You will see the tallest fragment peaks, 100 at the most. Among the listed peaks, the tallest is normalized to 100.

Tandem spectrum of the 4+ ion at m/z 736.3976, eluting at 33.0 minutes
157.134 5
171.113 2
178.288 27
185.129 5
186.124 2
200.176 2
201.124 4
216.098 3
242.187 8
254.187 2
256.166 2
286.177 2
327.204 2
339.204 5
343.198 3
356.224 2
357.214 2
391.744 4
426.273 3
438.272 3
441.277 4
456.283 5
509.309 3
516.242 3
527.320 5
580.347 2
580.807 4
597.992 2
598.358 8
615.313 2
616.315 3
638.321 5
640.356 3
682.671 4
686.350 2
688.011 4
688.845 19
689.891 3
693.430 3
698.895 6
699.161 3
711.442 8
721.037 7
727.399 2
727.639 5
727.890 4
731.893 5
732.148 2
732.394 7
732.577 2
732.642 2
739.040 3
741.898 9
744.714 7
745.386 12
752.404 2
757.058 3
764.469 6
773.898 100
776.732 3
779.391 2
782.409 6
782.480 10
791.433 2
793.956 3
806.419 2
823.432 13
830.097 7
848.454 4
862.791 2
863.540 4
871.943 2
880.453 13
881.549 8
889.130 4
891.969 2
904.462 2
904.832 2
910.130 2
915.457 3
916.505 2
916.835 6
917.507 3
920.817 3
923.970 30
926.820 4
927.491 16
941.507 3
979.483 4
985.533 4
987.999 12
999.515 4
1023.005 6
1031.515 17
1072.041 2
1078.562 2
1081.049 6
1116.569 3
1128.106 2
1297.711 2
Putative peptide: LATAVAALAVSQSNVGITDRPQLAAM(ox)MAR
Certainty: 50%
Lower-ranked matches: LATAVAALAVSQSNVGITDRPQLAAMM(ox)AR (45%)
The peaks do not settle the modification site.
Protein: 1-phosphofructokinase (fruK, P0AEX1)
What each peak is under the best match: 773.90 y(14)++, 923.97 y(17)++, 688.85 y(12)++, 1031.52 y(19)++, 880.45 y(16)++, 823.43 y(15)++, 745.39 y(13)++, 988.00 y(18)++, 782.48 b(9), 741.90 y(14)-CH4SO++, 711.44 b(8), 598.36 b(7), 881.55 b(10), 721.04 y(20)+++, 732.39 parent-H2O++++ iso2, 744.71 y(21)+++, 764.47 b(9)-H2O, 1081.05 y(20)++, 1023.01 y(19)-NH3++, 782.41 y(22)+++, 157.13 a(2), 185.13 b(2), 339.20 b(4)-H2O, 731.89 parent-H2O++++, 456.28 b(5), 638.32 y(11)++, 527.32 b(6), 979.48 y(18)-NH3++, 999.52 y(19)-CH4SO++, 688.01 y(19)+++, 580.81 y(10)++, 848.45 y(16)-CH4SO++, 863.54 b(10)-H2O, 1116.57 y(21)++, 509.31 b(6)-H2O, 216.10 SQ internal, 438.27 b(5)-H2O, 915.46 y(17)-NH3++, 693.43 b(8)-H2O, 343.20 ATAV internal, 616.32 y(17)+++, 891.97 y(17)-CH4SO++, 171.11 AV internal, 256.17 AAL internal, 286.18 b(3), 732.64 parent-H2O++++ iso3, 580.35 b(7)-H2O, 732.15 parent-H2O++++ iso1, 357.21 b(4), 1297.71 b(14), 871.94 y(16)-NH3++, 327.20 AALA internal, 791.43 y(15)-CH4SO++, 779.39 y(7), 862.79 y(25)+++, 1072.04 y(20)-H2O++

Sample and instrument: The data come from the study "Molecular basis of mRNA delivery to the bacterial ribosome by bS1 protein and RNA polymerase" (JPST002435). Species of origin: Escherichia coli. Conditions of this sample: fraction: peptide SEC fraction 6. Proteins were subjected to digestion with trypsin. The mass spectrometer used was Orbitrap Fusion Lumos, with HCD as the fragmentation method.